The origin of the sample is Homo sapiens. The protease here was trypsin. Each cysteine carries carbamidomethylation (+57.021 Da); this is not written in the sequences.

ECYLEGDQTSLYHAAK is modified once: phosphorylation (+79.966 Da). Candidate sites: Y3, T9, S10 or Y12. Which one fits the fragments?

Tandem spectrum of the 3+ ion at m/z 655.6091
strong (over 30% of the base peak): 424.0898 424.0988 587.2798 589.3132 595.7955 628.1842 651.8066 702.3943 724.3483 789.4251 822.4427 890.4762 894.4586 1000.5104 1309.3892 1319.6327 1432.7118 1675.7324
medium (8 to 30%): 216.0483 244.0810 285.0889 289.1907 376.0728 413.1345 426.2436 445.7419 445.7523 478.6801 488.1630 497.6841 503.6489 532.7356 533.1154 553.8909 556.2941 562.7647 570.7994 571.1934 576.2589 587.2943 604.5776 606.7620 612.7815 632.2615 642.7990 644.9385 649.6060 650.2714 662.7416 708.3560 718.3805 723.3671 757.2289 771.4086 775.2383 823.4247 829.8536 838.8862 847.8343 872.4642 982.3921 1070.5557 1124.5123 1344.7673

The modified site is Y3, giving ECY[Phospho]LEGDQTSLYHAAK. The assignment to Y3 agrees with y11 2+ at 595.7955, y12 at 1319.6327 and y13 at 1432.7118, while the assignment to T9 does not. Take y11 2+ at 595.7955, y7 at 789.4251 and y13 at 1432.7118: this evidence fits Y3 and not S10. The observation of y11 2+ at 595.7955, y7 at 789.4251 and y13 at 1432.7118 is consistent with Y3 and inconsistent with Y12.

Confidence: high
Fragment assignments:
y3	289.1907
y4	426.2436
y8 2+	445.7419
b3	533.1154
y11-NH3 2+	587.2798
y5	589.3132
y11 2+	595.7955
b4-H2O	628.1842
precursor-H2O 3+	649.6060
y12-NH3 2+	651.8066
y6	702.3943
y13-NH3 2+	708.3560
b5-H2O	757.2289
y7-H2O	771.4086
b5	775.2383
y7	789.4251
y14-NH3 2+	829.8536
y8-H2O	872.4642
y8	890.4762
y9-H2O	1000.5104
y12	1319.6327
y13	1432.7118
y14	1675.7324